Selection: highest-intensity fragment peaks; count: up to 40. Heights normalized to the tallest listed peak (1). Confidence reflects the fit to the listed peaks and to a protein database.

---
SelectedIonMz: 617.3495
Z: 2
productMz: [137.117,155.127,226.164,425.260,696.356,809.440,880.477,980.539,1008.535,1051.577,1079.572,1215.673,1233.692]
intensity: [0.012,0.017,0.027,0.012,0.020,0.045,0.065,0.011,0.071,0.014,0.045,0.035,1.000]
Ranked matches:
* ASR(+10)EEILAQAK(+8) (99%)
Modified residues: a heavy SILAC label on R3 and a heavy SILAC label on K11 | Chemical formula: C39[13C]12H90N10[15N]6O18 | Monoisotopic mass: 1232.6844 Da | Mass error: +0.1 ppm | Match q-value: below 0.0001
Ion assignments: y1-H2O 137.117 | y1 155.127 | y2 226.164 | y4 425.260 | b6 696.356 | b7 809.440 | b8 880.477 | a9 980.539 | b9 1008.535 | a10 1051.577 | b10 1079.572 | prec 1233.692

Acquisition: Material from Homo sapiens was analysed. The study identifies proteins that interact with PD-1 in Jurkat T cells expressing Twin-Strep-tagged PD-1 after contact with SILAC heavy-labelled Raji B cells, expressing or lacking PD-L1, that present the superantigen SEE. Cells were analysed before stimulation and after 2 min of stimulation, in three independent replicates. Sample details: strain: Jurkat T cells with heavy-labelled Raji B cells; material: PD-1-OST affinity-purified complexes from cell lysate; extract: Strep-Tactin affinity purification. The digestion used trypsin. Data acquired on Orbitrap Fusion Lumos. Fragments with a clear isotope pattern were recalculated as singly charged ions.